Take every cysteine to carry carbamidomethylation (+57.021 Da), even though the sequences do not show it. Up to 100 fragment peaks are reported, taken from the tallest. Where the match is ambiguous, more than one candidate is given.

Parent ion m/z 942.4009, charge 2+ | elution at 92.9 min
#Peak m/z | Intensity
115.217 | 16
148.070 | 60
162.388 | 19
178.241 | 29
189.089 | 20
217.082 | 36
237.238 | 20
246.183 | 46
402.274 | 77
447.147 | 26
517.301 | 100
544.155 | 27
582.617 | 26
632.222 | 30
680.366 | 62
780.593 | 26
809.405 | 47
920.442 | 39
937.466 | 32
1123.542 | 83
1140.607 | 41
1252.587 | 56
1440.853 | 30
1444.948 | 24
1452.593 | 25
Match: SEDDNAEWQEYN(deam)GVVK
Estimated confidence: 0.99
PTMs: deamidation on N12
Molecular formula: C80H114N20O33
Mass error: +0.8 ppm
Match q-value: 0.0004
Observed mass: 1882.787 Da
Fragment annotation: 517.30 = y5, 1123.54 = y9, 402.27 = y4, 680.37 = y6, 1252.59 = y10, 809.41 = y7, 246.18 = y2, 920.44 = y8-NH3, 217.08 = b2, 937.47 = y8, 632.22 = b6, 544.16 = b5-NH3, 189.09 = a2

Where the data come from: The sample is from Caenorhabditis elegans. Conditions of this sample: material: whole body; genotype: wild type; treatment: Escherichia coli OP50 (control); time: 12 h post L4 (young adult); medium: peptone-free medium plates. The proteins underwent trypsin digestion. Fragmentation was carried out by HCD, with Orbitrap Fusion Lumos as the instrument.